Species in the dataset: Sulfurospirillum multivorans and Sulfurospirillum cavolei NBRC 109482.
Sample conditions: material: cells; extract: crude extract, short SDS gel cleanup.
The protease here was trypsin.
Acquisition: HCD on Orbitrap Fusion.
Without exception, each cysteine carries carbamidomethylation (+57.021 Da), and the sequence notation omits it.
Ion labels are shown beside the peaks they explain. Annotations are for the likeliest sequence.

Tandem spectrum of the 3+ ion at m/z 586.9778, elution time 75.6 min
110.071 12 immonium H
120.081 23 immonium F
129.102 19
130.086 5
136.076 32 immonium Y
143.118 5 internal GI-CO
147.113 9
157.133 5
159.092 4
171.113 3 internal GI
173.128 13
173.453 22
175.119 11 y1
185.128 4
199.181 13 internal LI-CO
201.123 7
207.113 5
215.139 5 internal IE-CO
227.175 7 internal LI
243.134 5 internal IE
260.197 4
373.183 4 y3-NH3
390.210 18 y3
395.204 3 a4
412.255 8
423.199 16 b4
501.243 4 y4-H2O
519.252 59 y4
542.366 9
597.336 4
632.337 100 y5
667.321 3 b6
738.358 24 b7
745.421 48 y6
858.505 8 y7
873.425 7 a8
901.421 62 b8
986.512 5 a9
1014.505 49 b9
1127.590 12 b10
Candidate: DGIHPFAYLIIENTR
Est. probability: 99%
Formula: C81H123N21O23
Precursor mass error: +0.9 ppm
Bonds covered: 9 of 14
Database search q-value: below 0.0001
Source protein: Apea-like HEPN domain-containing protein (SMUL_1241, A0AA86AMU0)
Protein positions: 71-85
Species: Sulfurospirillum multivorans
Observed mass: 1757.912 Da
Order not shown by the fragments: D1-H4, P5-F6, N13-T14